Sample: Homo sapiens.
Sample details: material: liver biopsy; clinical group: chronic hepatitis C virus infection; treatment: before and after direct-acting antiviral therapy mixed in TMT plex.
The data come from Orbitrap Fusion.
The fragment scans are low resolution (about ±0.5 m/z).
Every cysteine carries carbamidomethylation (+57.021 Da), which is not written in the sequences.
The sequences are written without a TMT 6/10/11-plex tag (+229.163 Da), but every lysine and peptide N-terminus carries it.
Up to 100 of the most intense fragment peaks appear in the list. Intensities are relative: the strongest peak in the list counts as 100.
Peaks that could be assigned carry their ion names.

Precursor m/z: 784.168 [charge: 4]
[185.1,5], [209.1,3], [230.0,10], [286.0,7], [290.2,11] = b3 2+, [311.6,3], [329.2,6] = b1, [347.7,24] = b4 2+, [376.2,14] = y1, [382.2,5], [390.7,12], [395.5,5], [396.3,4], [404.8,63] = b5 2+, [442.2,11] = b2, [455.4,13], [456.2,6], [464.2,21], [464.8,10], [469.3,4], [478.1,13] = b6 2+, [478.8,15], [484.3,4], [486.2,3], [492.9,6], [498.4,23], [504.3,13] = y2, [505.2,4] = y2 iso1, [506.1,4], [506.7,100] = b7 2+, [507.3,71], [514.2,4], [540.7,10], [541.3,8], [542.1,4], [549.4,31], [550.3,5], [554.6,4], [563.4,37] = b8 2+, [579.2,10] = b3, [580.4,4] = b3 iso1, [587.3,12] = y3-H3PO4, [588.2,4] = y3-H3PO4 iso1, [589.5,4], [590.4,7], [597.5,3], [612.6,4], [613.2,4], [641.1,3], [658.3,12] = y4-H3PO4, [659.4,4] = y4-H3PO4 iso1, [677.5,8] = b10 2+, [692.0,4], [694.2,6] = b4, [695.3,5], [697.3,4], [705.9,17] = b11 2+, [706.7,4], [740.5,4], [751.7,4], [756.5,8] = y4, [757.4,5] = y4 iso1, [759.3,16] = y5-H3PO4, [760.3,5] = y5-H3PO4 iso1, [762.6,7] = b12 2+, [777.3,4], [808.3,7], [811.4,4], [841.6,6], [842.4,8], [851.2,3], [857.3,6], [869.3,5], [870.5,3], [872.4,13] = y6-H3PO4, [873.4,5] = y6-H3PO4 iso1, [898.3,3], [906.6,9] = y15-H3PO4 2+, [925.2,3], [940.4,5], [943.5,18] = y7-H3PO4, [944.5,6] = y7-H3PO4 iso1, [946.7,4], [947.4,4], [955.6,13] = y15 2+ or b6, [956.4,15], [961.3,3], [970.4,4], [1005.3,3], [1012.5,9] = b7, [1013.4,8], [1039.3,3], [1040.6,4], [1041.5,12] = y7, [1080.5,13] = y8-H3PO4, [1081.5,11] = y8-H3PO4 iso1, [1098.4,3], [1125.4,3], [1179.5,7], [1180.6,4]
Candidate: VIHDNFGIVEGLMTTVHAITAT[+79.9663]QK
Posterior probability: 95%
Other possibilities: nothing close
Modified residues: phosphorylation on T22
Calculated monoisotopic mass: 3132.6449 Da
From protein: Glyceraldehyde-3-phosphate dehydrogenase (GAPDH, P04406)
Species: Homo sapiens
Neutral mass: 3132.643 Da